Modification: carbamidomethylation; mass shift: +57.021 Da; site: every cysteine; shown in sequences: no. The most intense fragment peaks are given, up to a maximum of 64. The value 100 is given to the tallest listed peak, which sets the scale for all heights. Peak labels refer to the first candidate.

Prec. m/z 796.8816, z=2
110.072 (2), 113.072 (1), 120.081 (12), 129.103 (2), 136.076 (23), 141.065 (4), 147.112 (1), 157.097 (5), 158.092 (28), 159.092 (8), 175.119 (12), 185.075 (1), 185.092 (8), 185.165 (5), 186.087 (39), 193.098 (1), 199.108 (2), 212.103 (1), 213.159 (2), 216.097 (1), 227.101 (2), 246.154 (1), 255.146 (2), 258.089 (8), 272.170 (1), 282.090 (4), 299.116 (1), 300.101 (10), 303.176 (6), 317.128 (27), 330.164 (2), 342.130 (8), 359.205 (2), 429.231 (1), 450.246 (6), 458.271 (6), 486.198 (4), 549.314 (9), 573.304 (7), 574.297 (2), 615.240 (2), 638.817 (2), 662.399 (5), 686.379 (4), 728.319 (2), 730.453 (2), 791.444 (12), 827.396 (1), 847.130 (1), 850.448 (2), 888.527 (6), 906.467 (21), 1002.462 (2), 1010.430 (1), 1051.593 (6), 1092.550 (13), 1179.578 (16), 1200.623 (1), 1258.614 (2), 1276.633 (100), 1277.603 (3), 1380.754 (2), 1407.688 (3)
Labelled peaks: 175.12 y1, 246.15 y2, 303.18 y3, 450.25 y4, 549.31 y5, 662.40 y6, 791.44 y7, 906.47 y8, 1092.55 y9, 1179.58 y10, 1276.63 y11, 638.82 y11 2+, 186.09 b2, 317.13 b3, 1258.61 y11-H2O, 299.12 b3-H2O, 300.10 b3-NH3, 158.09 a2, 157.10 internal PS-CO, 185.09 internal PS, 486.20 internal PSWD, 615.24 internal PSWDE, 120.08 imm. F, 159.09 imm. W
Matches:
1. NAMPSWDEIVFGAR 99%
Explained intensity: 73%; Backbone bonds with an ion: 12 of 13; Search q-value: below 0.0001
Looks chimeric with: VLTDLYGTPVFVLR (2+, m/z 796.96): 213.16 b2, 429.23 b4, 888.53 y8, 1051.59 y9, 1380.75 y12

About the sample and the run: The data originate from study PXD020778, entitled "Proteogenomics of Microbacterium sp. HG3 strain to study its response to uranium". The sample analysed here came from Microbacterium sp. The sample: strain: HG3. Digestion: trypsin. The data come from Q Exactive HF.